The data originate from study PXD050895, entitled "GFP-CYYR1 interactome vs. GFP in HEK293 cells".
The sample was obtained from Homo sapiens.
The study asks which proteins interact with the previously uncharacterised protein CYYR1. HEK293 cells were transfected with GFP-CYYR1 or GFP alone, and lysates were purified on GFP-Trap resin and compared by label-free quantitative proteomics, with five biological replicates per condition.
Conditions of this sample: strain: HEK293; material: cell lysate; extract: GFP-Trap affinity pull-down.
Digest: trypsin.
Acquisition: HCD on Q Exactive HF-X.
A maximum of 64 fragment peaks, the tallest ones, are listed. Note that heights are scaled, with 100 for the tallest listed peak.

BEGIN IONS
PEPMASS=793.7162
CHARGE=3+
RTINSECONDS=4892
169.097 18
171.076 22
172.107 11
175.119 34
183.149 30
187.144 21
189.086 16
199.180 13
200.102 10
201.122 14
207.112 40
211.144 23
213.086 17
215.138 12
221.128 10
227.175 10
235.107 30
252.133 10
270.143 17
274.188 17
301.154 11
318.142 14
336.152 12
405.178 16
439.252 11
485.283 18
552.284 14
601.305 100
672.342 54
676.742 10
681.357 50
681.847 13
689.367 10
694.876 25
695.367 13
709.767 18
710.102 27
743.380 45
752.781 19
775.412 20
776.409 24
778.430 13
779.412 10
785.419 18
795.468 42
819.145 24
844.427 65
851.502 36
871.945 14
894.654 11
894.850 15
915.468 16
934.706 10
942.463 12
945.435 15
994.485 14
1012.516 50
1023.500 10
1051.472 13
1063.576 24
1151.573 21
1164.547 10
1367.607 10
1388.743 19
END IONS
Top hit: AYTSPLIDMFNNPATAAPNSQR [strong]
Mods: none | Calculated mass: 2378.1325 Da | Error: -2.4 ppm | Intensity explained: 38% | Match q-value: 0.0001 | Protein match: BAR/IMD domain-containing adapter protein 2-like 1 (BAIAP2L1, Q9UHR4) | Precursor neutral mass: 2378.127 Da | Residues whose order the peaks leave open: A1-Y2, S4-N12, P18-Q21
Peak assignments: 601.305 [y(5)], 844.427 [y(8)], 672.342 [y(6)], 1012.516 [y(10)], 743.380 [y(7)], 207.112 [a(2)], 175.119 [y(1)], 235.107 [b(2)], 270.143 [internal PAT], 405.178 [b(4)-H2O], 915.468 [y(9)], 318.142 [b(3)-H2O], 336.152 [b(3)], 439.252 [internal PLID], 301.154 [y(5)++], 252.133 [internal PAT-H2O]